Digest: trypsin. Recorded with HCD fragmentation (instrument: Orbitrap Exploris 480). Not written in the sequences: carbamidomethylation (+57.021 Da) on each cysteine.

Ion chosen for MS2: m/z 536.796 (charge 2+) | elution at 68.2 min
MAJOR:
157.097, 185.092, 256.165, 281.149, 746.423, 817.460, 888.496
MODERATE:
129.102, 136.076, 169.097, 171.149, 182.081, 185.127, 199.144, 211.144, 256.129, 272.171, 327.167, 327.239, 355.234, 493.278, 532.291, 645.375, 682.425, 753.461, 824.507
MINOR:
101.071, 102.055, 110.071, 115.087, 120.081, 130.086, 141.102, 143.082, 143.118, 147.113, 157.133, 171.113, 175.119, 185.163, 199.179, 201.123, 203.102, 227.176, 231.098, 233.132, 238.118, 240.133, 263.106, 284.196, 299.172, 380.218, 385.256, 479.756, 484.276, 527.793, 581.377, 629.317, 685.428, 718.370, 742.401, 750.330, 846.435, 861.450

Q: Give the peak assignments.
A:
157.10 → a2
175.12 → y1
185.09 → b2
238.12 → b3-H2O
240.13 → int PAA
256.13 → b3
272.17 → y2
299.17 → a4
327.17 → b4
385.26 → y3
484.28 → y9-H2O++
493.28 → y9++
527.79 → parent-H2O++
532.29 → y4
581.38 → y5-CH4SO
645.38 → y5
682.43 → y6-CH4SO
746.42 → y6
753.46 → y7-CH4SO
817.46 → y7
888.50 → y8

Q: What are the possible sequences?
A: SPAATLM[Oxidation]IPR [near certain, 99%]

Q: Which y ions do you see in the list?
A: y1, y2, y3, y4, y5, y6, y7, y8 and y9.